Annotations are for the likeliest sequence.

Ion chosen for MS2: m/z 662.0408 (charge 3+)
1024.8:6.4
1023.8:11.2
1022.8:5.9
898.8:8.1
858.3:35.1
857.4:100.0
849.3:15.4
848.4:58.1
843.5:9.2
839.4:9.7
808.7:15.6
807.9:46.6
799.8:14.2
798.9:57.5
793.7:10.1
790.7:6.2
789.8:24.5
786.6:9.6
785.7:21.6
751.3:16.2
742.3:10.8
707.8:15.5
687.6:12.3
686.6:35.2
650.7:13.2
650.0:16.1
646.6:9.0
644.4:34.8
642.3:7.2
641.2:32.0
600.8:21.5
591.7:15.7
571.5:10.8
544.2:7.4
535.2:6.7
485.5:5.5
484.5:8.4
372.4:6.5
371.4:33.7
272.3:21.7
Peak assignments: 272.3 [y2]; 371.4 [y3]; 484.5 [y4]; 571.5 [y5]; 686.6 [y6]; 785.7 [y7]; 898.8 [y8]; 544.2 [b11 2+]; 600.8 [b12 2+]; 707.8 [b14 2+]; 751.3 [b15 2+]; 807.9 [b16 2+]; 857.4 [b17 2+]; 535.2 [b11-H2O 2+]; 591.7 [b12-H2O 2+]; 798.9 [b16-H2O 2+]; 848.4 [b17-H2O 2+]; 372.4 [y3 isotope]; 786.6 [y7 isotope]
What it could be:
1. DKLQTTAGSLALVDSIVPR [0.99]
PTMs: none
Chemical formula: C86H150N24O29
Monoisotopic mass: 1983.1001 Da
Precursor error: +0.3 ppm
Matched intensity: 62%
Backbone bonds with an ion: 7 of 18
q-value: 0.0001
Measured neutral mass: 1983.101 Da
Order not fixed by the main ion series: D1-A11, P18-R19

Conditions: The specimen is from Selaginella moellendorffii. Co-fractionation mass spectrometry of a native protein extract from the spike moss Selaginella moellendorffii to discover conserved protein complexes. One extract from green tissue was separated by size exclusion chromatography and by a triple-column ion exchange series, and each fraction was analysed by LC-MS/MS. Enzyme: trypsin. MS instrument: Orbitrap Fusion Lumos. Fragment m/z values are accurate only to about 0.5.